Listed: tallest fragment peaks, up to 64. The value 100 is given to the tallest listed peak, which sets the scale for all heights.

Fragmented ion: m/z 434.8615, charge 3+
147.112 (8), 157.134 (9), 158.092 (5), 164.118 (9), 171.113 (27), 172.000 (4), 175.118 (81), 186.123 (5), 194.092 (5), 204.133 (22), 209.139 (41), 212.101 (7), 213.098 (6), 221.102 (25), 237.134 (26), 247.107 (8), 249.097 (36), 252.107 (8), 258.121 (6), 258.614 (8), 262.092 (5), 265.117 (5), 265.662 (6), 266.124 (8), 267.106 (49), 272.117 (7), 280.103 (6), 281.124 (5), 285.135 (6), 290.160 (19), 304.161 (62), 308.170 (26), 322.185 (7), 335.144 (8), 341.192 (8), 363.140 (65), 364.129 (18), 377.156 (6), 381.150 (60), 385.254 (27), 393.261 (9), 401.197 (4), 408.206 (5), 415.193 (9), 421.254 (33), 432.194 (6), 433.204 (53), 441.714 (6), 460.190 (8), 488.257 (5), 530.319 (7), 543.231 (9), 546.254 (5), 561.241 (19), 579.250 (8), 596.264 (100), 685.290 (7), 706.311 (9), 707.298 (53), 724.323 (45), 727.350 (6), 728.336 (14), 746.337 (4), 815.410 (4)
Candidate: EHNPTQYEER - near certain
PTMs: none
Calculated mass: 1301.5636 Da
Explained intensity: 53%
Cleavages seen: 7 of 9
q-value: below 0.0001
Source protein: Integrin-linked kinase-associated serine/threonine phosphatase 2C (ILKAP, Q9H0C8)
Taxon: Homo sapiens
Order taken from the database: E1-H2, P4-T5
Matched peaks: 158.092 [y1-NH3]; 175.118 [y1]; 212.101 [internal NP]; 249.097 [b2-H2O]; 252.107 [internal HN]; 267.106 [b2]; 281.124 [b5-H2O 2+]; 304.161 [y2]; 363.140 [b3-H2O]; 381.150 [b3]; 415.193 [y3-H2O]; 433.204 [y3]; 460.190 [b4-H2O]; 561.241 [b5-H2O]; 579.250 [b5]; 596.264 [y4]; 706.311 [y5-H2O]; 724.323 [y5]

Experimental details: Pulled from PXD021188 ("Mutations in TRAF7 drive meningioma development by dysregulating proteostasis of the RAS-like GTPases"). The biological source of the sample is Homo sapiens. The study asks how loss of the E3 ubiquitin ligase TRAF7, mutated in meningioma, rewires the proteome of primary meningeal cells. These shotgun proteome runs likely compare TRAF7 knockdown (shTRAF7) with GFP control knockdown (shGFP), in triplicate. Experimental condition: material: primary meningeal cells; extract: tryptic digest, total proteome. Proteolytic enzyme: trypsin. Instrument = Q Exactive HF.